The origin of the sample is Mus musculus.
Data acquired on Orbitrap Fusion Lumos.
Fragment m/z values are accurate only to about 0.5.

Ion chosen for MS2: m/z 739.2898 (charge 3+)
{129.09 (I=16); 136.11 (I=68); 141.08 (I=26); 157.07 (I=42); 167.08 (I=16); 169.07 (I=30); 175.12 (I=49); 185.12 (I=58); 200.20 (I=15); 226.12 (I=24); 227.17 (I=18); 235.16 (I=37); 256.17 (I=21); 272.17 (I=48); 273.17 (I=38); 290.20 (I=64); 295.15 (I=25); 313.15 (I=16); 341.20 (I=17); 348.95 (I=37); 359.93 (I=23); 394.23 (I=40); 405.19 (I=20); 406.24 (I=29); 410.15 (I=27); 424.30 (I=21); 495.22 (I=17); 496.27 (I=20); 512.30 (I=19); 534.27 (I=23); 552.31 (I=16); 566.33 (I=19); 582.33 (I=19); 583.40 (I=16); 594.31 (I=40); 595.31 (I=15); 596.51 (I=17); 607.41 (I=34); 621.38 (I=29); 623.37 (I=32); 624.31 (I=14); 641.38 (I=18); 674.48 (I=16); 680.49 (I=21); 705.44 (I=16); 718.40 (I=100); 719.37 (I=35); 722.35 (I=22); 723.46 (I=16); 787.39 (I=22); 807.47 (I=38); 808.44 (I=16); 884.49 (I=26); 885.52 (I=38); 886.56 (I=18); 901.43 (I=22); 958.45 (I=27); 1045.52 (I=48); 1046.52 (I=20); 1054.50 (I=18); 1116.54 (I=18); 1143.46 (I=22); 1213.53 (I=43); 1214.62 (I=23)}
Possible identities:
1. LAAGAES[Phospho]PQPASGNS[Phospho]PSEDDR | almost certain, 98%
Modified residues: phosphorylation on S7 and phosphorylation on S15
Formula: C82H132N26O42P2
Error: +0.4 ppm
Intensity explained: 48%
Backbone bonds with an ion: 12 of 20
Protein's organism: Mus musculus
Order not fixed by the main ion series: L1-A2, A5-S7, P8-A11, S12-N14
Labelled peaks: 157.07 = a2 or y1-H2O; 175.12 = y1; 185.12 = b2; 256.17 = b3; 290.20 = y2; 295.15 = b4-H2O; 313.15 = b4; 359.93 = y6++; 394.23 = y7-H3PO4++; 405.19 = y3; 495.22 = b6-H2O; 534.27 = y4; 582.33 = b7-H3PO4; 607.41 = y12-H3PO4++ or y11++; 621.38 = y5; 680.49 = b7; 718.40 = y6; 719.37 = y6 13C; 787.39 = y7-H3PO4; 807.47 = b9-H3PO4; 808.44 = b9-H3PO4 13C; 885.52 = y7; 886.56 = y7 13C; 901.43 = y8-H3PO4; 958.45 = y9-H3PO4; 1116.54 = y11-H3PO4; 1143.46 = y10